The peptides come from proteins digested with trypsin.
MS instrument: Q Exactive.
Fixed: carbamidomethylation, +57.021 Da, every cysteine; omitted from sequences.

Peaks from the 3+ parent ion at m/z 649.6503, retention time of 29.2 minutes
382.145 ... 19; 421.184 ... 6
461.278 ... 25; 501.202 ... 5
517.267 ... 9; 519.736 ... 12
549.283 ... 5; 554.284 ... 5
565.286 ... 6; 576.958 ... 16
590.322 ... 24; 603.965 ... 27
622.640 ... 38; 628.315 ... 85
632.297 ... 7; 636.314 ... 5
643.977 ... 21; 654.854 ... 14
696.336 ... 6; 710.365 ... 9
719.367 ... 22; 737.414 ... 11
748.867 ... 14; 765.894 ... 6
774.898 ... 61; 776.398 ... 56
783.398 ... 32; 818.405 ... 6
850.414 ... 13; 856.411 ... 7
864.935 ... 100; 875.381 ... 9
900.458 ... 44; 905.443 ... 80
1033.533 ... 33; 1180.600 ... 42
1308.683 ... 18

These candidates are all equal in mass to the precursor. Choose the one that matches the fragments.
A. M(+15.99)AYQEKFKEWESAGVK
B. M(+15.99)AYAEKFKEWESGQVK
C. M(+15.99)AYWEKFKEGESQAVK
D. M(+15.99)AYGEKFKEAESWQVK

Candidate A: M(+15.99)AYQEKFKEWESAGVK. b and y ion matches: 14 for A, 4 for B, 4 for C and 5 for D.

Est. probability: 99%
What each peak is:
y(14)(2+) 864.935
precursor-CH4SO(3+) 628.315
y(8) 905.443
y(13)-NH3(2+) 774.898
y(7) 776.398
y(15)(2+) 900.458
y(10) 1180.600
y(9) 1033.533
y(13)(2+) 783.398
y(5) 461.278
y(6) 590.322
y(12)(2+) 719.367
precursor-NH3(3+) 643.977
b(3) 382.145
y(11) 1308.683
y(14)(3+) 576.958
y(11)(2+) 654.854
b(7)-CH4SO 850.414
y(9)(2+) 517.267
y(12)-H2O(2+) 710.365
y(14)-NH3(2+) 856.411